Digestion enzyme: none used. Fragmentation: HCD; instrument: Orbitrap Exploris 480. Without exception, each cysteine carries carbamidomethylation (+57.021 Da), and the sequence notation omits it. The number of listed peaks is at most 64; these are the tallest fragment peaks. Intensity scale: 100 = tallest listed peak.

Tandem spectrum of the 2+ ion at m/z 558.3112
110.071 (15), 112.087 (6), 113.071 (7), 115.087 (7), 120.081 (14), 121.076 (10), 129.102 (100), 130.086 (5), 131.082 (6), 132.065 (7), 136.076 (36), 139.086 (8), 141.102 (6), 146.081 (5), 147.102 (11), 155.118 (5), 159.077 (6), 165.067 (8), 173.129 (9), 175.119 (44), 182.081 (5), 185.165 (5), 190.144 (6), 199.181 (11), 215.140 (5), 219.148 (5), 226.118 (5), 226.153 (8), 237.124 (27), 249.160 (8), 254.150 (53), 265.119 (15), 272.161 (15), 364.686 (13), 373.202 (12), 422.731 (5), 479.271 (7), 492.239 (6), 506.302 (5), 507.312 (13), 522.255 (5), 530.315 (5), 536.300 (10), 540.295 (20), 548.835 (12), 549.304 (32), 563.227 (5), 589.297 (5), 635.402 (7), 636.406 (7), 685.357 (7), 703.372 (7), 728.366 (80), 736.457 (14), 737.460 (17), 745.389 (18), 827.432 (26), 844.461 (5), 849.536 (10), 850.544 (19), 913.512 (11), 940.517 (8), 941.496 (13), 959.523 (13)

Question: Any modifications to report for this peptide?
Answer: The answer is no.

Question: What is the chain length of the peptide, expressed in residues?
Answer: Length: 9 residues.

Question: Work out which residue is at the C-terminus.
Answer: R, arginine.

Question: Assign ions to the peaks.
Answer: 175.12 is y1, 492.24 is y3, 745.39 is y5, 373.20 is y5^2, 844.46 is y6, 422.73 is y6^2, 479.27 is y7^2, 159.08 is b2, 272.16 is b3, 941.50 is b8, 728.37 is y5-17, 364.69 is y5-17^2, 827.43 is y6-17, 940.52 is y7-17, 254.15 is b3-18, 131.08 is a2, 913.51 is a8, 549.30 is parent-18^2, 112.09 is imm(R-17)

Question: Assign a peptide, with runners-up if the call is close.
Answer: GTIVPRWMR (0.99)

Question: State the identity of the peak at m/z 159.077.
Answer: m/z 159.077 is assigned as b2, that is, the first 2 residues (GT), charge 1+.

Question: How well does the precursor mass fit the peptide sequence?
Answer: The calculated m/z equals 558.3108; accordingly, the error equals +0.8 ppm.

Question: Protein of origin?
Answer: Neutral alpha-glucosidase AB (GANAB, Q14697), residues 807 to 815.

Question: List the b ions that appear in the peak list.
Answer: b2, b3 and b8.